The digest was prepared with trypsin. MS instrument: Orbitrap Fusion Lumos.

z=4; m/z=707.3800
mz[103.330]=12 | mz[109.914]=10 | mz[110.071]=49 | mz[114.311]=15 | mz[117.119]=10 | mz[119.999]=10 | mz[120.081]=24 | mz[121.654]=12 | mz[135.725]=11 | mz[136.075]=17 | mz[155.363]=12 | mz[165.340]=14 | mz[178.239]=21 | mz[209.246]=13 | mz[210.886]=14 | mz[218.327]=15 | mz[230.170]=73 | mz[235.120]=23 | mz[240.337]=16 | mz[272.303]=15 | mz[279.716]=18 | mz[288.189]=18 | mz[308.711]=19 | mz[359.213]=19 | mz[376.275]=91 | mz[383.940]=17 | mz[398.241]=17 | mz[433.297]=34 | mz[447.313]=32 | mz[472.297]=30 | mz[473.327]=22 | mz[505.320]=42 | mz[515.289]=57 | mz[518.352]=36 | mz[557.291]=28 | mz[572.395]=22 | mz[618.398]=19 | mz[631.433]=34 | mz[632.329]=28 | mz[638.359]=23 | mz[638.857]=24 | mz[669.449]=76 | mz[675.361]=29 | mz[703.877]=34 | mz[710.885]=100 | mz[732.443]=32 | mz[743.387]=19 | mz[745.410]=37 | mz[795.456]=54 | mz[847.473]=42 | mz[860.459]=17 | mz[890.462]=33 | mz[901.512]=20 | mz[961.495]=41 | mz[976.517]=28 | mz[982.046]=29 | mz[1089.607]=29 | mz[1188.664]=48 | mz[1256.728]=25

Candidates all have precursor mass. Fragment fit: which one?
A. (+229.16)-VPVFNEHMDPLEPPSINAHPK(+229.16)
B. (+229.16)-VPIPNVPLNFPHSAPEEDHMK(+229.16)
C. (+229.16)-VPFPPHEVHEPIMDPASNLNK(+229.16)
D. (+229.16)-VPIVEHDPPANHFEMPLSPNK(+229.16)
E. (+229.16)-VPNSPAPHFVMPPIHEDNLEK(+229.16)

Final answer: E, (+229.16)-VPNSPAPHFVMPPIHEDNLEK(+229.16).

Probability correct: 99%
Fragment ions: 710.885: y10++, 376.275: y1, 230.170: cleaved tag, 515.289: b8++, 795.456: b6, 110.071: imm H, 505.320: y2, 847.473: y5, 703.877: b11++, 890.462: y13-H2O++, 732.443: y4, 557.291: y7++, 976.517: y6, 638.857: b10++ 13C, 120.081: imm F, 638.359: b10++, 618.398: y3